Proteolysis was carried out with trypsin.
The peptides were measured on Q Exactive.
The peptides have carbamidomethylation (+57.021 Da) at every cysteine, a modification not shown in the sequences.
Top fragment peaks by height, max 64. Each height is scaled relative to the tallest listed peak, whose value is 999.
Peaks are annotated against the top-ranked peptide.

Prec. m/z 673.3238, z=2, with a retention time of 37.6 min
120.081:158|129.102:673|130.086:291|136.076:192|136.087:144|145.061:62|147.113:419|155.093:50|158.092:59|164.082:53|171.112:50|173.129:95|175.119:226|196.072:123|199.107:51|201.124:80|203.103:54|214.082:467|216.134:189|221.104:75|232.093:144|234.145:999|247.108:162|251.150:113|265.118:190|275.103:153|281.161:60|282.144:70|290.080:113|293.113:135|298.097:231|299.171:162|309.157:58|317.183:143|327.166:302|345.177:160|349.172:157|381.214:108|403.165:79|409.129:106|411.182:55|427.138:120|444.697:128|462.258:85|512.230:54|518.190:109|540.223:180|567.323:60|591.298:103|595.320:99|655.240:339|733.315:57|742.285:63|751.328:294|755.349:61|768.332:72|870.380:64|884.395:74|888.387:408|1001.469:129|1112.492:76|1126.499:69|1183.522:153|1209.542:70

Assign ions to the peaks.
147.11 y1, 234.15 y2, 349.17 y3, 462.26 y4, 591.30 y5, 751.33 y6, 888.39 y7, 444.70 y7²⁺, 1001.47 y8, 145.06 b2, 232.09 b3, 345.18 b4, 595.32 b6, 755.35 b7, 884.40 b8, 129.10 y1-H2O, 130.09 y1-NH3, 216.13 y2-H2O, 733.32 y6-H2O, 870.38 y7-H2O, 214.08 b3-H2O, 327.17 b4-H2O, 317.18 a4, 567.32 a6, 173.13 int(SL-CO), 201.12 int(SL), 251.15 int(IH), 290.08 int(CE), 298.10 int(HC), 403.17 int(CEL), 409.13 int(HCE-H2O), 411.18 int(IHC), 427.14 int(HCE), 518.19 int(CELD), 540.22 int(IHCE)

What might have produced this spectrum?
GSSLIHCELDSK, 99%

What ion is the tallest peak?
m/z 234.145 is y2: the last 2 residues (SK), charge 1+.

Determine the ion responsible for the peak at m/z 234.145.
m/z 234.145: y2, the last 2 residues (SK), charge 1+.

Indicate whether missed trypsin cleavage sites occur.
It has none.

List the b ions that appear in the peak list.
b2, b3, b4, b6, b7 and b8.